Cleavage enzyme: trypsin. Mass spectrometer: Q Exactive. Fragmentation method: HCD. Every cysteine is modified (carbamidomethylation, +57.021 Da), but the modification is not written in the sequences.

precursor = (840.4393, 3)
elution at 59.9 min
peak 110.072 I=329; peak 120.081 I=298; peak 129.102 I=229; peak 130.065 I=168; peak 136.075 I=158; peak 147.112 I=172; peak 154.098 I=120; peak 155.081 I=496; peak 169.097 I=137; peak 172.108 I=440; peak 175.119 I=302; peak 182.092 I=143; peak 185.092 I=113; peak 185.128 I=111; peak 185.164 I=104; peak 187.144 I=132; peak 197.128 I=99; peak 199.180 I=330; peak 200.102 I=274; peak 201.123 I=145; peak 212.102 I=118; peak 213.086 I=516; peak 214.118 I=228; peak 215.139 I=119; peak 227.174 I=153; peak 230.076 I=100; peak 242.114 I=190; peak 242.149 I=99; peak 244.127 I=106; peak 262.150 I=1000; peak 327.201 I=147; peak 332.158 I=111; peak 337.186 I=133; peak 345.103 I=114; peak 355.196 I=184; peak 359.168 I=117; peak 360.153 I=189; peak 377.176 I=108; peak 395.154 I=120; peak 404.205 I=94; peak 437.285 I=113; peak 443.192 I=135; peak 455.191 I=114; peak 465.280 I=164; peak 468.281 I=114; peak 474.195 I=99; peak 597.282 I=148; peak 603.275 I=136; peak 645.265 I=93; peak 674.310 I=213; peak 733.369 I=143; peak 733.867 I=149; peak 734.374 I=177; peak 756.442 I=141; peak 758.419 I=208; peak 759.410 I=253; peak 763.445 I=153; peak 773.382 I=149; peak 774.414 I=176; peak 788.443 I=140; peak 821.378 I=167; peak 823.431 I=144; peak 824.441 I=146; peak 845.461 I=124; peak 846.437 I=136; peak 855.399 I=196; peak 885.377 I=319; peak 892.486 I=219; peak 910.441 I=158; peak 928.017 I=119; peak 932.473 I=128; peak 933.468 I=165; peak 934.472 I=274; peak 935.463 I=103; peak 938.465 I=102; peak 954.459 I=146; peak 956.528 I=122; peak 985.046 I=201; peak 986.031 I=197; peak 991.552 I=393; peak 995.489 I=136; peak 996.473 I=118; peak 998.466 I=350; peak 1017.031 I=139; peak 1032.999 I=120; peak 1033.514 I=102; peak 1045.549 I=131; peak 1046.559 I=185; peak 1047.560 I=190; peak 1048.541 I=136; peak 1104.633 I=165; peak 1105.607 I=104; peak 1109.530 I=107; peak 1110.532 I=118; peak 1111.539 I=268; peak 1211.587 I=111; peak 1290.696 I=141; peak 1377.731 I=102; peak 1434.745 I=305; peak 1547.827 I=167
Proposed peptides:
1) QAPDFTAAAVLGSGEIVENFNLKK	0.90
Mods: none | Molecular formula: C113H179N29O36 | Monoisotopic mass: 2518.3068 Da | Matched intensity: 27% | Bond coverage: 10 of 23 | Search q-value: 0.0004 | Observed mass: 2518.296 Da
Marked peaks: 172.108 (a2); 991.552 (y8); 1434.745 (y13); 120.081 (imm F); 200.102 (b2); 129.102 (y1-H2O); 214.118 (int(AAA)); 892.486 (y7); 855.399 (b9-H2O); 360.153 (int(PDF)); 774.414 (y14++); 147.112 (y1); 1547.827 (y14); 1104.633 (y9); 763.445 (y6); 954.459 (b10-H2O); 182.092 (b2-H2O); 1290.696 (y11); 603.275 (int(PDFTAA)); 1045.549 (y20-H2O++); 395.154 (b4-NH3); 1211.587 (b13-H2O); 244.127 (int(TAA)); 1377.731 (y12); 242.149 (int(AAV))